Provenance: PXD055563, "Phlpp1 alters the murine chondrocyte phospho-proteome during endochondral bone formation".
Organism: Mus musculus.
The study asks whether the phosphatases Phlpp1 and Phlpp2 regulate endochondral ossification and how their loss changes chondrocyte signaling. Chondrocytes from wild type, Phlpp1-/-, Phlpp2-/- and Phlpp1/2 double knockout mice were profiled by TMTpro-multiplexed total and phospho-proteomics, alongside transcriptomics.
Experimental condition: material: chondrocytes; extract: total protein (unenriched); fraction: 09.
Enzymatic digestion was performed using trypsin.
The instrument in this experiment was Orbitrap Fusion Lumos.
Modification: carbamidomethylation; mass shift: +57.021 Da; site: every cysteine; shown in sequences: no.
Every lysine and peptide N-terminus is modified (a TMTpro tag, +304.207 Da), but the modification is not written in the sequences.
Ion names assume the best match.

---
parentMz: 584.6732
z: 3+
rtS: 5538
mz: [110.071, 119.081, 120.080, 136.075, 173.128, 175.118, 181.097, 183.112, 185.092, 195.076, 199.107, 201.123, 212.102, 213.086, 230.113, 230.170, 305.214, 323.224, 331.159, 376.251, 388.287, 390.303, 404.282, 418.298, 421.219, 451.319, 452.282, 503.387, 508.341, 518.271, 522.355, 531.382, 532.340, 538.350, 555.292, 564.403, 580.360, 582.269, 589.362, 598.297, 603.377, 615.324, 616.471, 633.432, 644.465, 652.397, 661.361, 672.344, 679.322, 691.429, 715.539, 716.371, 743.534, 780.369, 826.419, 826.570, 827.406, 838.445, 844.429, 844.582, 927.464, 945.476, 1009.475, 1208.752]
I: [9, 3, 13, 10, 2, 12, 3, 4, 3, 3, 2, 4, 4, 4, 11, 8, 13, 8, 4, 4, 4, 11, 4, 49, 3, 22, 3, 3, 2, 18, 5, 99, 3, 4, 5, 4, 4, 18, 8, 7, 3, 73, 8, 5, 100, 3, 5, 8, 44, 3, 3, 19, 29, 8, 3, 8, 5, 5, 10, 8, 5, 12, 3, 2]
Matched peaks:
y1: 175.118
y4: 582.269
y5: 679.322
y6: 780.369
y8: 1009.475
b1: 418.298
b2: 531.382
b3: 644.465
b4: 743.534
b5: 844.582
y3-CH4SO: 421.219
y4-CH4SO: 518.271
y5-CH4SO: 615.324
y6-CH4SO: 716.371
y7-CH4SO: 844.429
y8-CH4SO: 945.476
b5-H2O: 826.570
a1: 390.303
a2: 503.387
a3: 616.471
a4: 715.539
internal-VT-CO: 173.128
internal-TP-H2O: 181.097
internal-VT-H2O: 183.112
internal-TP: 199.107
internal-VT: 201.123
internal-TQ-H2O: 212.102
internal-TQ: 230.113
internal-TQT: 331.159
imm. Y: 136.075
whole tag: 305.214
Top candidate: ILIVTQTPPYM(+15.99)R
Reliability: 99%
Next best: none
Modifications: oxidation on M11
Chemical formula: C74[13C]7H135N17[15N]2O21S
Explained intensity: 77%
Backbone bonds with an ion: 9 of 11
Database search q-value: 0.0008
From protein: La-related protein 1 (Larp1, Q6ZQ58)
Residues: 620-631
Organism: Mus musculus
Measured neutral mass: 1750.998 Da
Order not fixed by the main ion series: P9-M11